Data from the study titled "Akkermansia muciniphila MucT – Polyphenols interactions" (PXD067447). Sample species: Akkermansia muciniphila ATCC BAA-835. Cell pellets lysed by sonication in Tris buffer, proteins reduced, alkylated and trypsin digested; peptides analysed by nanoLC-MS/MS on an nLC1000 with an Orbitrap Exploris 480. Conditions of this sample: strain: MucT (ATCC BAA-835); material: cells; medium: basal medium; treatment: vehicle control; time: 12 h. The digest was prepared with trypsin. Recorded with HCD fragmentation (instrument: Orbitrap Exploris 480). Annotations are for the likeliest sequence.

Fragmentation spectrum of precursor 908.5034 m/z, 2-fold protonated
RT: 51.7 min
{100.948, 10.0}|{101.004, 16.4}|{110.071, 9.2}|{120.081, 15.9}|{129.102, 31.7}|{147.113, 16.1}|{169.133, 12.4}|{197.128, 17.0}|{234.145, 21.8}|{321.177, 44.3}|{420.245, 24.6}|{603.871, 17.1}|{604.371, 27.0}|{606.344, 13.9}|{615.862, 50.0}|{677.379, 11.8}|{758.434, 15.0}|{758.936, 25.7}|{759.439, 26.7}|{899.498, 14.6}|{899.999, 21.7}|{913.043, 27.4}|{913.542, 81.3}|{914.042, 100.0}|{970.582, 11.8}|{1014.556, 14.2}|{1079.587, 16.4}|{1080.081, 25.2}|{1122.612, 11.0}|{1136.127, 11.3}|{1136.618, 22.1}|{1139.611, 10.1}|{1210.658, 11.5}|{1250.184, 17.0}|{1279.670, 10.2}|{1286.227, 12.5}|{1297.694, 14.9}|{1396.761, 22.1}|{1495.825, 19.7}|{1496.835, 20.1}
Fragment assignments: 147.113 is y1 +K | 234.145 is y2 +S | 321.177 is y3 +S | 420.245 is y4 +V | 606.344 is y6 +SV | 677.379 is y7 +A | 615.862 is y12++ | 1139.611 is b10 | 1210.658 is b11 +A | 1297.694 is b12 +S | 1396.761 is b13 +V | 1495.825 is b14 +V | 129.102 is y1-H2O | 758.434 is y8-H2O | 1279.670 is b12-H2O | 899.498 is precursor-H2O++ | 120.081 is immonium F | 899.999 is precursor-H2O++ M+1 | 1496.835 is b14 M+1
Possible identities:
1. [Gln->pyro-Glu]-QVFLDGLRQVASVVSSK: very strong
Elemental formula: C81H134N22O25 | Theoretical neutral mass: 1814.9890 Da | Error: +1.8 ppm | Intensity explained: 43% | Protein match: Beta sliding clamp (Amuc_0816, B2UQB4) | Protein positions: 8-24 | Taxon: Akkermansia muciniphila